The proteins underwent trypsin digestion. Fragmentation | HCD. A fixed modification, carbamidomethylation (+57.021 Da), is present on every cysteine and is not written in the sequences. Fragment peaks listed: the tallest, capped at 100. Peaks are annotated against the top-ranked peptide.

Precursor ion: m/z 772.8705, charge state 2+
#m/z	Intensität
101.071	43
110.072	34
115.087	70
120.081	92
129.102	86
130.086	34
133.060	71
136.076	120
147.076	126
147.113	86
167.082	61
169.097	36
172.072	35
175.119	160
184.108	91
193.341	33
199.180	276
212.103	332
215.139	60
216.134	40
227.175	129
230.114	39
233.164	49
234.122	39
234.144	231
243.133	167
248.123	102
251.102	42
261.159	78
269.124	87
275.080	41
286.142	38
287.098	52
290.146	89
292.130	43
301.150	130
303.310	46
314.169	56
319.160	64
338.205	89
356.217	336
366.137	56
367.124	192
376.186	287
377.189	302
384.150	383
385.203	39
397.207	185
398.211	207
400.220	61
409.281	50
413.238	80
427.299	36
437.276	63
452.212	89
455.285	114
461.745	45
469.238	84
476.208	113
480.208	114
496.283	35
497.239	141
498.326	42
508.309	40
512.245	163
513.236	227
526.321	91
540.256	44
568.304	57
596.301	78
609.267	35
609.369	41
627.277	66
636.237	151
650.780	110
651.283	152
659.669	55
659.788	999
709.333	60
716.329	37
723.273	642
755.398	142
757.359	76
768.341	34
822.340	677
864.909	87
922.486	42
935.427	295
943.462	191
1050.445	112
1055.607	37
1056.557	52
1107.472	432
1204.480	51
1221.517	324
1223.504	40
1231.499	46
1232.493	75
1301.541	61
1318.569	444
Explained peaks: 172.072 (internal NG), 175.119 (y1), 184.108 (internal PN-CO), 199.180 (a2), 212.103 (internal PN), 227.175 (b2), 269.124 (internal PNG), 286.142 (internal GDI), 287.098 (internal NGD), 290.146 (y2), 384.150 (internal PNGD), 476.208 (y4), 596.301 (internal PNGDIV), 636.237 (y5), 650.780 (y12-H2O^2), 651.283 (y12-H2O^2 isotope), 659.788 (y12^2), 716.329 (y13^2), 723.273 (y6), 822.340 (y7), 935.427 (y8), 1050.445 (y9), 1107.472 (y10), 1204.480 (y11-NH3), 1221.517 (y11), 1301.541 (y12-NH3), 1318.569 (y12)
Leading candidate: LLPNGDIVSCGEDR
ID confidence: confident, 99%
Calculated monoisotopic mass: 1543.7301 Da
Precursor mass error: -2.3 ppm
Explained intensity: 50%
Observed mass: 1543.726 Da